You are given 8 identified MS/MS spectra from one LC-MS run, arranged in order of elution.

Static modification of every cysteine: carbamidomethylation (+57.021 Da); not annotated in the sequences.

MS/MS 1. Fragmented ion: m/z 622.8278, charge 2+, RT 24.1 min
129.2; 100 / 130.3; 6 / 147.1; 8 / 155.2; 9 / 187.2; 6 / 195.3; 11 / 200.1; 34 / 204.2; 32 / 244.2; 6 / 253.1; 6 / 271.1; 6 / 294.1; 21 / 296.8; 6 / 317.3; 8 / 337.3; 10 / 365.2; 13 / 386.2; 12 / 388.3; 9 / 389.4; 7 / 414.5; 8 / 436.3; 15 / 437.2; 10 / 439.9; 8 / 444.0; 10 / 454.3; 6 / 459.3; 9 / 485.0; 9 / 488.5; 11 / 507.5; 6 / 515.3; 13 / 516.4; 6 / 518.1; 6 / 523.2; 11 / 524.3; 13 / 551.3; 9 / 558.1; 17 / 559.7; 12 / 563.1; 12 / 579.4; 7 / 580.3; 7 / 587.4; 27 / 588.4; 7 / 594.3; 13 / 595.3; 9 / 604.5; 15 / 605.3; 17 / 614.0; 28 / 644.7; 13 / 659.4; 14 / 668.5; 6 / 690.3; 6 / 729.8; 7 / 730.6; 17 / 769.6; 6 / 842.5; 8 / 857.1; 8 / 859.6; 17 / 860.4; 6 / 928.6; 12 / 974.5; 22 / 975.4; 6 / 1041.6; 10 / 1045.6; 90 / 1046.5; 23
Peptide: AKADEAAEAALGK
Match confidence: 0.99
Modifications: none; Intensity explained: 57%; Bonds covered: 11 of 12; Measured neutral mass: 1243.641 Da; Residues whose order the peaks leave open: A7-E8
Ion assignments:
| m/z | ion |
|---|---|
| 147.1 | y1 |
| 204.2 | y2 |
| 317.3 | y3 |
| 388.3 | y4 |
| 459.3 | y5 |
| 659.4 | y7 |
| 859.6 | y9 |
| 974.5 | y10 |
| 1045.6 | y11 |
| 523.2 | y11++ |
| 587.4 | y12++ |
| 200.1 | b2 |
| 271.1 | b3 |
| 386.2 | b4 |
| 515.3 | b5 |
| 928.6 | b10 |
| 1041.6 | b11 |
| 129.2 | y1-H2O |
| 187.2 | y2-NH3 |
| 842.5 | y9-NH3 |
| 253.1 | b3-H2O |
| 614.0 | prec-H2O++ |
| 860.4 | y9 iso1 |
| 975.4 | y10 iso1 |
| 1046.5 | y11 iso1 |

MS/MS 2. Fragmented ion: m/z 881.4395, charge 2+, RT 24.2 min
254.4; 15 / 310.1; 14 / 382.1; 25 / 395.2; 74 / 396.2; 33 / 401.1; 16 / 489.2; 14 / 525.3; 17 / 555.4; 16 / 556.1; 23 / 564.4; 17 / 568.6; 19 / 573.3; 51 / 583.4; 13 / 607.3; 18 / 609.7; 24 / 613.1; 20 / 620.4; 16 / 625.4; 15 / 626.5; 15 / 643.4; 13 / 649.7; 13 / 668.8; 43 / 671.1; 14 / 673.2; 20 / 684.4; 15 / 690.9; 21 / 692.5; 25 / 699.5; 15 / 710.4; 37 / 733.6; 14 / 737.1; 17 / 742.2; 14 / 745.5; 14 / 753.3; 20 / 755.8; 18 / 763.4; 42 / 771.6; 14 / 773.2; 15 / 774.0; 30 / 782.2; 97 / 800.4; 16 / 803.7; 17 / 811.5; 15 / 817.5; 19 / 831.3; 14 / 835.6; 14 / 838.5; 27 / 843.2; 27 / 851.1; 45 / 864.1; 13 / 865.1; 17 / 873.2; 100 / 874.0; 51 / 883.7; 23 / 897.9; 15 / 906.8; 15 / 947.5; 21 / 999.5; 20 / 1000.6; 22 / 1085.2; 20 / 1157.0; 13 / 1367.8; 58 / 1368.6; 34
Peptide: AKPGIMQGTDRPDYGR
Match confidence: 0.90
Modifications: none; Intensity explained: 20%; Bonds covered: 5 of 15; Measured neutral mass: 1760.864 Da; Residues whose order the peaks leave open: A1-K2, G4-D10, P12-D13, Y14-R16
Ion assignments:
| m/z | ion |
|---|---|
| 395.2 | y3 |
| 607.3 | y5 |
| 763.4 | y6 |
| 733.6 | y13++ |
| 782.2 | y14++ |
| 999.5 | b10 |
| 1367.8 | b13 |

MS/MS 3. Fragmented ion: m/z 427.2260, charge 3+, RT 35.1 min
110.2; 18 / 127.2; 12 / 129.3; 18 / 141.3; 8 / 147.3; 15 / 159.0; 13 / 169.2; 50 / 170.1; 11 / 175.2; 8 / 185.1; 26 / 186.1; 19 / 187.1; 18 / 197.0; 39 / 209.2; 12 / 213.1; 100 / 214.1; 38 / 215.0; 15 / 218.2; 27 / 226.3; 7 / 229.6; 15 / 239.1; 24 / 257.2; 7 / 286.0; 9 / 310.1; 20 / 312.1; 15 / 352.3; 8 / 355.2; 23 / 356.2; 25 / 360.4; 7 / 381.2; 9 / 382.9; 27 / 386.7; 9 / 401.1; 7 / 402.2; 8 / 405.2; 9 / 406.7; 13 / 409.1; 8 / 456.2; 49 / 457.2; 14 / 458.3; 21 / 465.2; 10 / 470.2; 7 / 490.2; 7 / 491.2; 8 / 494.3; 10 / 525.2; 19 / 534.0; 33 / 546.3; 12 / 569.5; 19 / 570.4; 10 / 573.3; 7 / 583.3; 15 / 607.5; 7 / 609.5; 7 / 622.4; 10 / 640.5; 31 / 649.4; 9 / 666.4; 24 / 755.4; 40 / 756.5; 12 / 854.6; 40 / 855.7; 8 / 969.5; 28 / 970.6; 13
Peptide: VNPDVDALTHAK
Match confidence: 0.99
Modifications: none; Intensity explained: 37%; Bonds covered: 10 of 11; Measured neutral mass: 1278.656 Da; Residues whose order the peaks leave open: V1-N2
Ion assignments:
| m/z | ion |
|---|---|
| 147.3 | y1 |
| 218.2 | y2 |
| 355.2 | y3 |
| 456.2 | y4 |
| 569.5 | y5 |
| 640.5 | y6 |
| 755.4 | y7 |
| 854.6 | y8 |
| 969.5 | y9 |
| 534.0 | y10++ |
| 525.2 | b5 |
| 356.2 | b7++ |
| 409.1 | b4-NH3 |
| 622.4 | b6-H2O or y6-H2O |
| 110.2 | immonium H |
| 457.2 | y4 iso1 |
| 756.5 | y7 iso1 |
| 855.7 | y8 iso1 |
| 970.6 | y9 iso1 |

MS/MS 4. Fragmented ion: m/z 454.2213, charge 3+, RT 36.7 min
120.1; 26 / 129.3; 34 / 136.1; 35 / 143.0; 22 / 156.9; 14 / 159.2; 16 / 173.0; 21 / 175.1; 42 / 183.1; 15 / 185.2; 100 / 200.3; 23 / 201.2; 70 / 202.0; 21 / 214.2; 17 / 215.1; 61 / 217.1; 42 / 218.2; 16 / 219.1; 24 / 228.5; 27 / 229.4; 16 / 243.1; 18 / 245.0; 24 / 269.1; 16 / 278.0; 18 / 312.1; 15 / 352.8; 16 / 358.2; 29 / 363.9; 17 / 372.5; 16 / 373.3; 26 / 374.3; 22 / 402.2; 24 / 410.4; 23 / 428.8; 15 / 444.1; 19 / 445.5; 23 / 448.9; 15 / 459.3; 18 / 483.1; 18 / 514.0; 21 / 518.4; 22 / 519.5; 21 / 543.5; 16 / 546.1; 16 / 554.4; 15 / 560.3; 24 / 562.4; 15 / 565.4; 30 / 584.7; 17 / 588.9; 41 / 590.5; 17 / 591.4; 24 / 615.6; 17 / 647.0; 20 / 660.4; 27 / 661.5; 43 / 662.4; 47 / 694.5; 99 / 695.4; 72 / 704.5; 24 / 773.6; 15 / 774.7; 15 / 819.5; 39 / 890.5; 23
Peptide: IEDIADGSTFHR
Match confidence: 0.99
Modifications: none; Intensity explained: 21%; Bonds covered: 9 of 11; Measured neutral mass: 1359.642 Da; Residues whose order the peaks leave open: I1-E2, G7-S8
Ion assignments:
| m/z | ion |
|---|---|
| 175.1 | y1 |
| 312.1 | y2 |
| 459.3 | y3 |
| 560.3 | y4 |
| 704.5 | y6 |
| 352.8 | y6++ |
| 819.5 | y7 |
| 410.4 | y7++ |
| 890.5 | y8 |
| 243.1 | b2 |
| 358.2 | b3 |
| 215.1 | a2 |
| 120.1 | immonium F |

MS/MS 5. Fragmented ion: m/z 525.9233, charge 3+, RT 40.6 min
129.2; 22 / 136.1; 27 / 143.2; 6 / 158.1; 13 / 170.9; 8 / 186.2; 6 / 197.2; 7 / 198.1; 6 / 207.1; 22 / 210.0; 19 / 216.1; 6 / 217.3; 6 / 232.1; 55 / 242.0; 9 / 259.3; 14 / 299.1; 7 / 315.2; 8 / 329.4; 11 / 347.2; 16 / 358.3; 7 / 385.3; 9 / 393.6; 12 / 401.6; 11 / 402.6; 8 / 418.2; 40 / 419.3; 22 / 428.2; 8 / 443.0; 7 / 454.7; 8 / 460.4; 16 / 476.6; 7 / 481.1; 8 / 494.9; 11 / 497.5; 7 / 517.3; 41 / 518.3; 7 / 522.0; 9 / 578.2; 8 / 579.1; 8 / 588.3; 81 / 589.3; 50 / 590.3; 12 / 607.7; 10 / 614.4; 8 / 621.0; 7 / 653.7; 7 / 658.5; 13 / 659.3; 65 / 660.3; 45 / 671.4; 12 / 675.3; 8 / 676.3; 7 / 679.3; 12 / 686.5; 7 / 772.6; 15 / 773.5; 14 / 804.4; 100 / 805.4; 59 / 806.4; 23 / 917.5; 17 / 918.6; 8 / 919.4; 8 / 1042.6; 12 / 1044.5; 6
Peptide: RGMDESQIAAVADGR
Match confidence: 0.99
Modifications: none; Intensity explained: 51%; Bonds covered: 7 of 14; Measured neutral mass: 1574.748 Da; Residues whose order the peaks leave open: R1-Q7, G14-R15
Ion assignments:
| m/z | ion |
|---|---|
| 232.1 | y2 |
| 347.2 | y3 |
| 418.2 | y4 |
| 517.3 | y5 |
| 259.3 | y5++ |
| 588.3 | y6 |
| 659.3 | y7 |
| 772.6 | y8 |
| 804.4 | b7 |
| 917.5 | b8 |
| 494.9 | b9++ |
| 158.1 | y1-NH3 |
| 197.2 | b2-NH3 |
| 129.2 | a1 |
| 186.2 | a2 |
| 518.3 | y5 iso1 |
| 805.4 | b7 iso1 |
| 918.6 | b8 iso1 |

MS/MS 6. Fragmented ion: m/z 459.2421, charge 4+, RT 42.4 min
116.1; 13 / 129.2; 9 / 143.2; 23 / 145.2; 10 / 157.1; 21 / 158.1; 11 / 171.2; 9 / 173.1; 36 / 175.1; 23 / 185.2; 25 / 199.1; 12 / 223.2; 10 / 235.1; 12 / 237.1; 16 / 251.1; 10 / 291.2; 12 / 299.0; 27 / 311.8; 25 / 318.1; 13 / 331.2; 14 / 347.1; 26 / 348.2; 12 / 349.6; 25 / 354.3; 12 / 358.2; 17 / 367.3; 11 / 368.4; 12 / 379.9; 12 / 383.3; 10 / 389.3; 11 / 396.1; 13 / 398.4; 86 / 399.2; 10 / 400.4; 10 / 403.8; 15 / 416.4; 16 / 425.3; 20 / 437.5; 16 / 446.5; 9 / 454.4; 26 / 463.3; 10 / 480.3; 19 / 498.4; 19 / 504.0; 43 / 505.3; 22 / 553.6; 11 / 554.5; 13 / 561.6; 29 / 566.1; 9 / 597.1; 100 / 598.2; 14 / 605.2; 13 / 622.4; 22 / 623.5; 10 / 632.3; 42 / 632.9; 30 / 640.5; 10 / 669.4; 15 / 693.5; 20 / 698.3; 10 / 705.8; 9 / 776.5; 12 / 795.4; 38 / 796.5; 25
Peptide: STVHIATESLPTHIGDR
Match confidence: 0.99
Modifications: none; Intensity explained: 22%; Bonds covered: 6 of 16; Measured neutral mass: 1832.939 Da; Residues whose order the peaks leave open: S1-H4, I5-E8, S9-L10, T12-I14, G15-D16
Ion assignments:
| m/z | ion |
|---|---|
| 175.1 | y1 |
| 347.1 | y3 |
| 698.3 | y6 |
| 795.4 | y7 |
| 398.4 | y7++ |
| 498.4 | y9++ |
| 425.3 | b4 |
| 157.1 | y1-H2O |
| 796.5 | y7 iso1 |

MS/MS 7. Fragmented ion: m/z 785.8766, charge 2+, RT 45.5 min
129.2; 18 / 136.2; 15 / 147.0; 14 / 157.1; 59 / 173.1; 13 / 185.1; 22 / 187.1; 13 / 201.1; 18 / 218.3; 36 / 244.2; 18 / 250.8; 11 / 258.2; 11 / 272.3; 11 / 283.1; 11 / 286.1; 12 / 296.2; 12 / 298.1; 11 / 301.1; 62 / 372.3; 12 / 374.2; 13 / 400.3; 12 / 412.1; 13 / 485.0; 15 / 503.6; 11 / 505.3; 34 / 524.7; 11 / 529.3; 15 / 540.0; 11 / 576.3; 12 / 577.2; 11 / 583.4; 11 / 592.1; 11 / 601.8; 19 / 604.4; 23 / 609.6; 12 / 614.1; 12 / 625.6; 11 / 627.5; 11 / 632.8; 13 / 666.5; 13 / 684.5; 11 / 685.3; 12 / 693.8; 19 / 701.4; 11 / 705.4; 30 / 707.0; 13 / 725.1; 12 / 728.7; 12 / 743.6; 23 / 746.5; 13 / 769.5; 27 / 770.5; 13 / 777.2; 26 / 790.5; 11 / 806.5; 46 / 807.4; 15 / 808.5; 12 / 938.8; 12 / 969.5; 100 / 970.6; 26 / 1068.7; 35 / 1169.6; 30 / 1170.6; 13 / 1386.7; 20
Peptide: AIGCTVYTTVGDDAK
Match confidence: 0.99
Modifications: only the fixed ones; Intensity explained: 50%; Bonds covered: 10 of 14; Measured neutral mass: 1569.739 Da; Residues whose order the peaks leave open: A1-I2, G3-C4, G11-D13
Ion assignments:
| m/z | ion |
|---|---|
| 147.0 | y1 |
| 218.3 | y2 |
| 505.3 | y5 |
| 604.4 | y6 |
| 705.4 | y7 |
| 806.5 | y8 |
| 969.5 | y9 |
| 1068.7 | y10 |
| 1169.6 | y11 |
| 1386.7 | y13 |
| 693.8 | y13++ |
| 185.1 | b2 |
| 129.2 | y1-H2O |
| 201.1 | y2-NH3 |
| 157.1 | a2 |
| 374.2 | a4 |
| 777.2 | prec-H2O++ |
| 136.2 | immonium Y |
| 807.4 | y8 iso1 |
| 970.6 | y9 iso1 |
| 1170.6 | y11 iso1 |

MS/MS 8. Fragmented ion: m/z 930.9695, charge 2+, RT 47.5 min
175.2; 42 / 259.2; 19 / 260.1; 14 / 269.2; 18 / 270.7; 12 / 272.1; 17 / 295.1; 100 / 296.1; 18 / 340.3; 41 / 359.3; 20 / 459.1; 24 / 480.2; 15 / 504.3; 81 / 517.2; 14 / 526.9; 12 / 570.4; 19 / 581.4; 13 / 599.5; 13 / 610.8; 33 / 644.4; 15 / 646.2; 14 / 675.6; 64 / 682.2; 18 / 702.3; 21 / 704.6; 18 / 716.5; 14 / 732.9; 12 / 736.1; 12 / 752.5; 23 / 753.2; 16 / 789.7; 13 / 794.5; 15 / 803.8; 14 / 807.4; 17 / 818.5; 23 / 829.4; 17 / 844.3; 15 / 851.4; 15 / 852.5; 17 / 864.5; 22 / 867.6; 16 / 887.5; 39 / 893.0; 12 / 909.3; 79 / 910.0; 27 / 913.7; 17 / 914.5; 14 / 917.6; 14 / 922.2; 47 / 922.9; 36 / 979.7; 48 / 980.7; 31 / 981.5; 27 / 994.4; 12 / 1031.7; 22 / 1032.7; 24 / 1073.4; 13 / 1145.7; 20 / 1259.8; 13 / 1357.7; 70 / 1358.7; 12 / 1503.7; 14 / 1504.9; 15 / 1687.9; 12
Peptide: VAILDEARESTGDTVER
Match confidence: 0.90
Modifications: none; Intensity explained: 33%; Bonds covered: 7 of 16; Measured neutral mass: 1859.924 Da; Residues whose order the peaks leave open: V1-I3, A7-E9, S10-D13, T14-E16
Ion assignments:
| m/z | ion |
|---|---|
| 175.2 | y1 |
| 504.3 | y4 |
| 864.5 | y8 |
| 610.8 | y11++ |
| 675.6 | y12++ |
| 732.9 | y13++ |
| 789.7 | y14++ |
| 1357.7 | b13 |
| 979.7 | b9-H2O |
| 922.2 | prec-H2O++ |
| 922.9 | prec-NH3++ |
| 980.7 | b9-H2O iso1 |
| 1358.7 | b13 iso1 |

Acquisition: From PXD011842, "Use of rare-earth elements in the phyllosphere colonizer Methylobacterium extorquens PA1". The sample was taken from Methylorubrum extorquens PA1. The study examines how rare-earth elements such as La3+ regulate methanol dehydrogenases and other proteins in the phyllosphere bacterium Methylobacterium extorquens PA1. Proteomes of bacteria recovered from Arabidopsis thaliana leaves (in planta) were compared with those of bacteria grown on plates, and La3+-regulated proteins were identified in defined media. The sample: strain: PA1; material: bacterial cells. The digest was prepared with trypsin. Which instrument and fragmentation? Orbitrap Fusion and HCD. Low-resolution MS/MS; allow 0.5 m/z on fragment masses.